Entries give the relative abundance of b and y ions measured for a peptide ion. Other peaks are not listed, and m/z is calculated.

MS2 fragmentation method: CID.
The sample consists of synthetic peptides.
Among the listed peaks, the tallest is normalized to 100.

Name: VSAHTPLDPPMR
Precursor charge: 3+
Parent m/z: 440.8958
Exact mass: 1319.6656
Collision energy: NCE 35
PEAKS
- 175.119: 3% <y1>
- 187.108: 5% <b2>
- 198.106: 1% <b4^2>
- 202.110: 2% <y3^2>
- 250.636: 68% <y4^2>
- 258.145: 1% <b3>
- 297.156: 2% <b6^2>
- 306.159: 2% <y2>
- 308.150: 16% <y5^2>
- 353.698: 14% <b7^2>
- 364.692: 1% <y6^2>
- 395.204: 4% <b4>
- 403.212: 32% <y3>
- 411.211: 100% <b8^2>
- 413.218: 18% <y7^2>
- 459.738: 2% <b9^2>
- 463.742: 1% <y8^2>
- 496.251: 4% <b5>
- 500.265: 86% <y4>
- 508.264: 1% <b10^2>
- 532.271: 2% <y9^2>
- 567.790: 9% <y10^2>
- 593.304: 1% <b6>
- 611.306: 27% <y11^2>
- 615.292: 18% <y5>
- 706.388: 9% <b7>
- 728.376: 1% <y6>
- 821.415: 24% <b8>
- 825.429: 1% <y7>
- 918.468: 1% <b9>
- 926.476: 1% <y8>

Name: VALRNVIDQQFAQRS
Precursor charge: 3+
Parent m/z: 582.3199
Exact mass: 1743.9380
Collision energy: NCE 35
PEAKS
- 171.113: 1% <b2>
- 231.127: 1% <y4^2>
- 262.151: 18% <y2>
- 277.674: 1% <b5^2>
- 284.197: 1% <b3>
- 304.661: 9% <y5^2>
- 327.208: 10% <b6^2>
- 368.690: 6% <y6^2>
- 383.750: 13% <b7^2>
- 390.210: 30% <y3>
- 432.720: 10% <y7^2>
- 440.298: 6% <b4>
- 441.264: 19% <b8^2>
- 461.247: 90% <y4>
- 490.233: 23% <y8^2>
- 505.293: 26% <b9^2>
- 546.775: 11% <y9^2>
- 554.341: 14% <b5>
- 569.322: 97% <b10^2>
- 596.309: 1% <y10^2>
- 608.315: 100% <y5>
- 642.857: 58% <b11^2>
- 653.331: 38% <y11^2>
- 653.409: 38% <b6>
- 678.375: 18% <b12^2>
- 731.381: 4% <y12^2>
- 736.374: 31% <y6>
- 742.404: 43% <b13^2>
- 766.493: 44% <b7>
- 787.924: 25% <y13^2>
- 820.455: 24% <b14^2>
- 823.442: 5% <y14^2>
- 864.432: 7% <y7>
- 881.520: 20% <b8>
- 979.459: 20% <y8>
- 1009.579: 9% <b9>
- 1092.543: 2% <y9>
- 1137.637: 6% <b10>
- 1191.612: 1% <y10>
- 1284.706: 1% <b11>

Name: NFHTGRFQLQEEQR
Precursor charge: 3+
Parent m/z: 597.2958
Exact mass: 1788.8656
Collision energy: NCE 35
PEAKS
- 175.119: 1% <y1>
- 200.092: 1% <b3^2>
- 216.614: 1% <y3^2>
- 250.616: 1% <b4^2>
- 262.119: 3% <b2>
- 279.127: 1% <b5^2>
- 281.135: 1% <y4^2>
- 303.178: 22% <y2>
- 345.164: 1% <y5^2>
- 357.178: 1% <b6^2>
- 399.178: 7% <b3>
- 401.706: 1% <y6^2>
- 432.220: 6% <y3>
- 465.736: 1% <y7^2>
- 494.741: 5% <b8^2>
- 500.225: 5% <b4>
- 539.270: 2% <y8^2>
- 551.283: 7% <b9^2>
- 557.247: 6% <b5>
- 561.263: 6% <y4>
- 615.312: 5% <b10^2>
- 617.320: 2% <y9^2>
- 645.831: 39% <y10^2>
- 679.834: 6% <b11^2>
- 689.321: 7% <y5>
- 696.355: 100% <y11^2>
- 713.348: 1% <b6>
- 744.355: 23% <b12^2>
- 764.884: 95% <y12^2>
- 802.405: 5% <y6>
- 838.419: 1% <y13^2>
- 860.416: 1% <b7>
- 930.464: 1% <y7>
- 988.475: 2% <b8>
- 1077.532: 1% <y8>
- 1101.559: 1% <b9>
- 1229.617: 1% <b10>

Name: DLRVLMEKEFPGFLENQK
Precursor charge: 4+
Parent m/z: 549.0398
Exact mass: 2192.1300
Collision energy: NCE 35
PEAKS
- 195.111: 1% <y3^2>
- 229.118: 1% <b2>
- 242.648: 1% <b4^2>
- 259.632: 1% <y4^2>
- 275.171: 1% <y2>
- 299.190: 1% <b5^2>
- 329.188: 1% <b8^3>
- 372.202: 1% <b9^3>
- 385.219: 1% <b3>
- 389.214: 6% <y3>
- 389.708: 10% <y6^2>
- 418.219: 1% <y7^2>
- 421.225: 1% <b10^3>
- 429.231: 1% <b7^2>
- 446.235: 1% <y11^3>
- 453.576: 1% <b11^3>
- 466.745: 1% <y8^2>
- 472.583: 1% <b12^3>
- 484.288: 2% <b4>
- 489.249: 1% <y12^3>
- 518.257: 40% <y4>
- 540.280: 1% <y9^2>
- 557.800: 1% <b9^2>
- 559.301: 6% <b14^3>
- 570.624: 1% <y14^3>
- 597.372: 3% <b5>
- 603.647: 1% <y15^3>
- 604.801: 1% <y10^2>
- 631.334: 34% <b10^2>
- 631.341: 34% <y5>
- 640.329: 1% <b16^3>
- 655.680: 2% <y16^3>
- 679.860: 1% <b11^2>
- 683.015: 2% <b17^3>
- 693.375: 1% <y17^3>
- 708.371: 44% <b12^2>
- 728.412: 3% <b6>
- 733.370: 1% <y12^2>
- 778.409: 3% <y6>
- 781.905: 100% <b13^2>
- 798.890: 2% <y13^2>
- 835.431: 3% <y7>
- 838.447: 7% <b14^2>
- 855.432: 1% <y14^2>
- 857.455: 4% <b7>
- 902.969: 1% <b15^2>
- 904.966: 1% <y15^2>
- 932.484: 1% <y8>
- 959.990: 1% <b16^2>
- 985.550: 1% <b8>
- 1039.559: 1% <y17^2>
- 1079.552: 1% <y9>
- 1114.593: 1% <b9>
- 1208.595: 1% <y10>
- 1261.661: 1% <b10>

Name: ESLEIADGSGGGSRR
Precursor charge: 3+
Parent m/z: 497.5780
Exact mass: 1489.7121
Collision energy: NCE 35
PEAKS
- 166.114: 1% <y2^2>
- 175.119: 1% <y1>
- 209.630: 1% <y3^2>
- 217.082: 1% <b2>
- 238.140: 1% <y4^2>
- 295.162: 1% <y6^2>
- 330.166: 1% <b3>
- 331.220: 1% <y2>
- 338.678: 1% <y7^2>
- 367.189: 7% <y8^2>
- 418.252: 1% <y3>
- 424.702: 13% <y9^2>
- 459.209: 1% <b4>
- 460.221: 100% <y10^2>
- 475.274: 1% <y4>
- 516.763: 51% <y11^2>
- 572.293: 2% <b5>
- 581.284: 16% <y12^2>
- 589.316: 1% <y6>
- 637.826: 5% <y13^2>
- 643.330: 1% <b6>
- 658.807: 1% <b14^2>
- 681.342: 1% <y14^2>
- 733.370: 1% <y8>
- 758.357: 1% <b7>
- 848.397: 1% <y9>
- 902.410: 1% <b9>
- 919.434: 1% <y10>
- 1016.453: 1% <b11>
- 1032.518: 1% <y11>
- 1073.475: 1% <b12>
- 1160.507: 1% <b13>

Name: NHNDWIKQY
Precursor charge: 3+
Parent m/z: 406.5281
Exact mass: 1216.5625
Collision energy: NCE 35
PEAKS
- 182.081: 33% <y1>
- 241.093: 6% <b4^2>
- 252.109: 4% <b2>
- 276.163: 9% <y4^2>
- 310.140: 7% <y2>
- 334.133: 100% <b5^2>
- 366.152: 5% <b3>
- 369.203: 22% <y5^2>
- 390.675: 53% <b6^2>
- 426.716: 3% <y6^2>
- 438.235: 55% <y3>
- 454.722: 3% <b7^2>
- 481.179: 26% <b4>
- 518.752: 56% <b8^2>
- 551.319: 68% <y4>
- 552.267: 29% <y8^2>
- 667.258: 24% <b5>
- 737.398: 1% <y5>
- 780.342: 1% <b6>
- 852.425: 1% <y6>
- 908.437: 4% <b7>

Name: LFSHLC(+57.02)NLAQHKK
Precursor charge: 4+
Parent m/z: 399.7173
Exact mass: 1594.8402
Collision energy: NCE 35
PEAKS
- 138.094: 1% <y3^3>
- 138.108: 1% <y2^2>
- 147.113: 1% <y1>
- 204.459: 1% <y5^3>
- 206.637: 1% <y3^2>
- 242.154: 1% <y6^3>
- 243.129: 1% <b4^2>
- 261.160: 7% <b2>
- 275.208: 1% <y2>
- 280.168: 1% <y7^3>
- 299.671: 1% <b5^2>
- 306.185: 1% <y5^2>
- 333.512: 1% <y8^3>
- 348.192: 1% <b3>
- 362.727: 2% <y6^2>
- 371.206: 3% <y9^3>
- 379.686: 5% <b6^2>
- 412.267: 2% <y3>
- 416.893: 1% <y10^3>
- 419.748: 1% <y7^2>
- 436.708: 2% <b7^2>
- 445.903: 94% <y11^3>
- 483.919: 2% <b12^3>
- 485.251: 2% <b4>
- 493.250: 3% <b8^2>
- 494.926: 100% <y12^3>
- 499.764: 3% <y8^2>
- 528.768: 3% <b9^2>
- 540.325: 3% <y4>
- 556.306: 7% <y9^2>
- 598.335: 1% <b5>
- 611.362: 1% <y5>
- 624.835: 4% <y10^2>
- 661.327: 1% <b11^2>
- 668.351: 1% <y11^2>
- 724.446: 1% <y6>
- 725.375: 1% <b12^2>
- 758.365: 1% <b6>
- 838.489: 1% <y7>
- 872.408: 1% <b7>
- 985.492: 1% <b8>
- 998.520: 1% <y8>

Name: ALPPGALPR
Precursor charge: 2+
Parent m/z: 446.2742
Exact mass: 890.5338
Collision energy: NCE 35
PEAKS
- 175.119: 1% <y1>
- 185.128: 2% <b2>
- 257.161: 1% <y5^2>
- 272.172: 1% <y2>
- 282.181: 1% <b3>
- 354.214: 100% <y7^2>
- 379.234: 1% <b4>
- 385.256: 1% <y3>
- 410.756: 1% <y8^2>
- 456.293: 1% <y4>
- 513.314: 1% <y5>
- 610.367: 1% <y6>
- 620.377: 1% <b7>
- 707.420: 5% <y7>
- 717.429: 1% <b8>

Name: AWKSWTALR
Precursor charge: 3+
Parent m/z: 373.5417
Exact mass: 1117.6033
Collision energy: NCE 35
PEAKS
- 175.119: 21% <y1>
- 180.124: 4% <y3^2>
- 193.613: 2% <b3^2>
- 230.648: 20% <y4^2>
- 237.129: 1% <b4^2>
- 258.124: 24% <b2>
- 288.203: 57% <y2>
- 323.687: 5% <y5^2>
- 330.169: 39% <b5^2>
- 359.240: 100% <y3>
- 380.692: 6% <b6^2>
- 386.219: 3% <b3>
- 416.211: 8% <b7^2>
- 431.251: 67% <y7^2>
- 460.288: 48% <y4>
- 472.753: 2% <b8^2>
- 473.251: 4% <b4>
- 524.290: 62% <y8^2>
- 646.367: 1% <y5>
- 659.330: 35% <b5>
- 733.399: 4% <y6>
- 760.378: 1% <b6>
- 831.415: 1% <b7>
- 861.494: 1% <y7>

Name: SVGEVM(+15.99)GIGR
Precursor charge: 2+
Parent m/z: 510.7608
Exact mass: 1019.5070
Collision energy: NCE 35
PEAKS
- 175.119: 4% <y1>
- 187.108: 21% <b2>
- 232.140: 27% <y2>
- 244.129: 3% <b3>
- 275.144: 1% <y5^2>
- 324.679: 5% <y6^2>
- 345.224: 6% <y3>
- 373.172: 12% <b4>
- 389.200: 2% <y7^2>
- 402.246: 20% <y4>
- 417.711: 53% <y8^2>
- 467.245: 3% <y9^2>
- 472.240: 8% <b5>
- 549.281: 24% <y5>
- 619.276: 8% <b6>
- 648.350: 37% <y6>
- 676.297: 3% <b7>
- 777.392: 6% <y7>
- 789.381: 17% <b8>
- 834.414: 100% <y8>
- 846.403: 4% <b9>

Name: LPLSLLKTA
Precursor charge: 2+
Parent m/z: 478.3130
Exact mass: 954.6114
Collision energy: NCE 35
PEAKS
- 191.103: 13% <y2>
- 211.144: 17% <b2>
- 319.198: 9% <y3>
- 324.228: 9% <b3>
- 373.245: 6% <y7^2>
- 383.265: 2% <b7^2>
- 411.260: 9% <b4>
- 421.771: 100% <y8^2>
- 432.282: 17% <y4>
- 433.789: 18% <b8^2>
- 524.344: 10% <b5>
- 545.366: 11% <y5>
- 632.398: 31% <y6>
- 637.428: 11% <b6>
- 745.482: 29% <y7>
- 765.523: 23% <b7>
- 842.535: 8% <y8>
- 866.571: 2% <b8>

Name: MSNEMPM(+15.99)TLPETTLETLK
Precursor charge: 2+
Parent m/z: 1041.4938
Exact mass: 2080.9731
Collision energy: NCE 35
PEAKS
- 333.123: 1% <b3>
- 361.245: 1% <y3>
- 462.165: 4% <b4>
- 490.287: 2% <y4>
- 516.285: 1% <y9^2>
- 593.206: 17% <b5>
- 603.371: 1% <y5>
- 623.350: 1% <y11^2>
- 690.259: 1% <b6>
- 704.419: 2% <y6>
- 745.395: 12% <y13^2>
- 805.467: 3% <y7>
- 810.915: 3% <y14^2>
- 837.294: 2% <b7>
- 932.458: 4% <y16^2>
- 934.509: 2% <y8>
- 938.342: 3% <b8>
- 975.974: 3% <y17^2>
- 1031.562: 80% <y9>
- 1051.426: 5% <b9>
- 1144.646: 11% <y10>
- 1148.479: 1% <b10>
- 1245.694: 8% <y11>
- 1277.521: 2% <b11>
- 1392.729: 2% <y12>
- 1479.616: 1% <b13>
- 1489.782: 100% <y13>
- 1620.822: 6% <y14>
- 1822.791: 1% <b16>
- 1935.875: 1% <b17>

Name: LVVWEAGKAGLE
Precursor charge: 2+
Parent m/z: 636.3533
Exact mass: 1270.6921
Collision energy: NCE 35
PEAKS
- 213.160: 22% <b2>
- 261.145: 10% <y2>
- 312.228: 24% <b3>
- 318.166: 6% <y3>
- 323.182: 1% <y7^2>
- 389.203: 22% <y4>
- 442.255: 2% <b8^2>
- 477.774: 2% <b9^2>
- 480.743: 15% <y9^2>
- 498.307: 40% <b4>
- 506.285: 18% <b10^2>
- 517.298: 25% <y5>
- 530.277: 44% <y10^2>
- 562.827: 52% <b11^2>
- 574.320: 97% <y6>
- 579.811: 3% <y11^2>
- 627.350: 73% <b5>
- 645.357: 87% <y7>
- 698.387: 59% <b6>
- 755.409: 22% <b7>
- 774.399: 84% <y8>
- 883.504: 42% <b8>
- 954.541: 29% <b9>
- 960.479: 100% <y9>
- 1011.562: 48% <b10>
- 1059.547: 57% <y10>
- 1124.646: 52% <b11>
- 1158.615: 1% <y11>

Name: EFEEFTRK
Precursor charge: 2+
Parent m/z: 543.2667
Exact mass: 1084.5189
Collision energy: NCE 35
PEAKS
- 276.169: 7% <y4^2>
- 277.118: 16% <b2>
- 303.214: 16% <y2>
- 340.690: 14% <y5^2>
- 404.262: 45% <y3>
- 405.211: 48% <y6^2>
- 406.161: 15% <b3>
- 470.214: 3% <b7^2>
- 478.745: 100% <y7^2>
- 551.330: 84% <y4>
- 680.373: 88% <y5>
- 682.272: 4% <b5>
- 783.320: 2% <b6>
- 809.415: 87% <y6>
- 939.421: 38% <b7>
- 956.484: 2% <y7>